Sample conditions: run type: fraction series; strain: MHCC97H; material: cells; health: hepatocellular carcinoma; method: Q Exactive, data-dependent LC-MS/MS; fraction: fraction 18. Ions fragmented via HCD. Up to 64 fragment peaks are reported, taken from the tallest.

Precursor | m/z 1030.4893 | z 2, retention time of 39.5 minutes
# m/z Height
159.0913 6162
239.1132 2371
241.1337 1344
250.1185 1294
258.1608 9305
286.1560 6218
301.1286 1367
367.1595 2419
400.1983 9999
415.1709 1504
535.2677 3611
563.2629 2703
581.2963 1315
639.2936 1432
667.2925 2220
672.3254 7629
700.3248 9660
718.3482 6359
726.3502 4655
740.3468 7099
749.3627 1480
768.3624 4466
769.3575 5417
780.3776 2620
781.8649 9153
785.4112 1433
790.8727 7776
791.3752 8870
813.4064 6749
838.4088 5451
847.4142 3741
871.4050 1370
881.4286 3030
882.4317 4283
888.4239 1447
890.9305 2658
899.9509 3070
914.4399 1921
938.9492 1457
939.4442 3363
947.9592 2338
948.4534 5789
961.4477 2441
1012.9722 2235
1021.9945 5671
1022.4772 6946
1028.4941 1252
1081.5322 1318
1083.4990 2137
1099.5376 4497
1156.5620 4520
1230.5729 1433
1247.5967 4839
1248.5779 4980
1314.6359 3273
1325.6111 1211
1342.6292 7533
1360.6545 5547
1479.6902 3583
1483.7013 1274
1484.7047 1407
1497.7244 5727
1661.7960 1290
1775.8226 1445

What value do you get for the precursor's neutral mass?
Take the m/z, subtract 1.00728, multiply what remains by 2, and you get 2058.964 Da.

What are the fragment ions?
367.1595 (y3), 581.2963 (y5), 718.3482 (y6), 961.4477 (y8), 1247.5967 (y11), 1360.6545 (y12), 1497.7244 (y13), 749.3627 (y13++), 286.1560 (b2), 400.1983 (b3), 563.2629 (b4), 700.3248 (b5), 813.4064 (b6), 914.4399 (b7), 1028.4941 (b8), 1099.5376 (b9), 1156.5620 (b10), 1342.6292 (b11), 1479.6902 (b12), 740.3468 (b12++), 790.8727 (b13++), 847.4142 (b14++), 890.9305 (b15++), 947.9592 (b16++), 1230.5729 (y11-NH3), 672.3254 (y12-NH3++), 1081.5322 (b9-H2O), 1325.6111 (b11-NH3), 781.8649 (b13-H2O++), 838.4088 (b14-H2O++), 882.4317 (b15-NH3++), 938.9492 (b16-H2O++), 939.4442 (b16-NH3++), 258.1608 (a2), 535.2677 (a4), 785.4112 (a6), 1314.6359 (a11), 1021.9945 (precursor-NH3++), 239.1132 (internal HT), 301.1286 (internal YH), 415.1709 (internal NYH), 159.0913 (W immonium), 791.3752 (b13++ isotope)

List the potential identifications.
WVNYHLTNAGWHTISNF [99%]

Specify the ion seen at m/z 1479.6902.
For m/z 1479.6902, the assignment is b12: the first 12 residues (WVNYHLTNAGWH), charge 1+.

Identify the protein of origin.
Plastin-1 (PLS1, Q14651), residues 275 to 291.